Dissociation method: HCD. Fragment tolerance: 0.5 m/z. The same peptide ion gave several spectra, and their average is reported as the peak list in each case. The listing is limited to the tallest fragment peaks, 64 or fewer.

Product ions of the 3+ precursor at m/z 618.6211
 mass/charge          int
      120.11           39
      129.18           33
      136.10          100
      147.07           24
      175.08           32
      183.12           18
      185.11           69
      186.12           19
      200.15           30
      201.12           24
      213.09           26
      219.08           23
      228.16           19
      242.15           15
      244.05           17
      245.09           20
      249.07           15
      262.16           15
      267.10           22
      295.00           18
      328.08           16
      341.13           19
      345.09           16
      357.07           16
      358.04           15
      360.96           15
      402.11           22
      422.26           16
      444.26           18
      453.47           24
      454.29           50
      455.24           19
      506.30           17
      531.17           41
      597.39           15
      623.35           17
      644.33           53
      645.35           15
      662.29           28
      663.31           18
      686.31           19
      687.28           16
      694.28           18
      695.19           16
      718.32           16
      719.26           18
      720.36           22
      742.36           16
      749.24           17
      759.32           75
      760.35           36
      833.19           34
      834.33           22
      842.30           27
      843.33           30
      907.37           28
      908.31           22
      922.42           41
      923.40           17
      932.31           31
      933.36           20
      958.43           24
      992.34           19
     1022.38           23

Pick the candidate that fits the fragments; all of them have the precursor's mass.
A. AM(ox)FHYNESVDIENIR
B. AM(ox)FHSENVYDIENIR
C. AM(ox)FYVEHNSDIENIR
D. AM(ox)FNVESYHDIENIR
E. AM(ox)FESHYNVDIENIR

B - AM(ox)FHSENVYDIENIR. Looking at matched b and y ions, we get 8 for A, 11 for B, 8 for C, 8 for D and 8 for E.

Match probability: 0.99
Fragment ions: 136.10: immonium Y, 759.32: y6, 644.33: y5, 922.42: y7, 531.17: y4, 120.11: immonium F, 760.35: y6 13C, 833.19: b7, 175.08: y1, 932.31: b8, 662.29: b11++, 219.08: b2, 402.11: y3, 834.33: b7 13C, 933.36: b8 13C, 719.26: b6, 923.40: y7 13C, 742.36: y6-NH3, 645.35: y5 13C